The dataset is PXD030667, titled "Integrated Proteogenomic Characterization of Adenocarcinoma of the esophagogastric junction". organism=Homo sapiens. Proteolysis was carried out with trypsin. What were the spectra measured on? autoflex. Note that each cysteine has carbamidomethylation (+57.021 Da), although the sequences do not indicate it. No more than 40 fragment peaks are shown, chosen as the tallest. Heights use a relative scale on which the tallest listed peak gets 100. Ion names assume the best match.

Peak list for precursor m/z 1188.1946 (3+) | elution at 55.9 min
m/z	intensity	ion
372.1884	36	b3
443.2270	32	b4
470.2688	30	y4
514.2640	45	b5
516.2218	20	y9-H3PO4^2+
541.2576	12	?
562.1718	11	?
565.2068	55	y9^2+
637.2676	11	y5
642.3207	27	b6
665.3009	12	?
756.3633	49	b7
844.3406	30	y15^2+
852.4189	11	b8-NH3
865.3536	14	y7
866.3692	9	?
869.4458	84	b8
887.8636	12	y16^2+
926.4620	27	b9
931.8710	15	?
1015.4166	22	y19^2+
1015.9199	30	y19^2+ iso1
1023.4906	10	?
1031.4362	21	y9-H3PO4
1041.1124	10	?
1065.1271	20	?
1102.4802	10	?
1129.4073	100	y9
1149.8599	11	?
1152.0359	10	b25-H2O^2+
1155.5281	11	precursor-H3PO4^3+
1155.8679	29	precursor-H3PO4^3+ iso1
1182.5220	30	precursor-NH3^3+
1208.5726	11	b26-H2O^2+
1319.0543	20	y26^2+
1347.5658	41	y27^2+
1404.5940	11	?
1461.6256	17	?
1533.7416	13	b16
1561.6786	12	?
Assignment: (-17.03)-QFIAAQNLGPASGHGTPASSPSSSSLPS(+79.97)PMS(+79.97)PTPR - 0.90
Mods: cyclisation to pyroglutamate on the N-terminus, phosphorylation on S28 and phosphorylation on S31
Elemental formula: C146H230N42O56P2S
Calculated mass: 3561.5637 Da
Matched intensity: 84%
Cleavages seen: 14 of 34
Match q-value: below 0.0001
Taxon: Homo sapiens
Precursor neutral mass: 3561.562 Da
Order not shown by the fragments: Q1-I3, P10-T16, P17-S19, P21-L26, P27-S28, P29-M30, P32-R35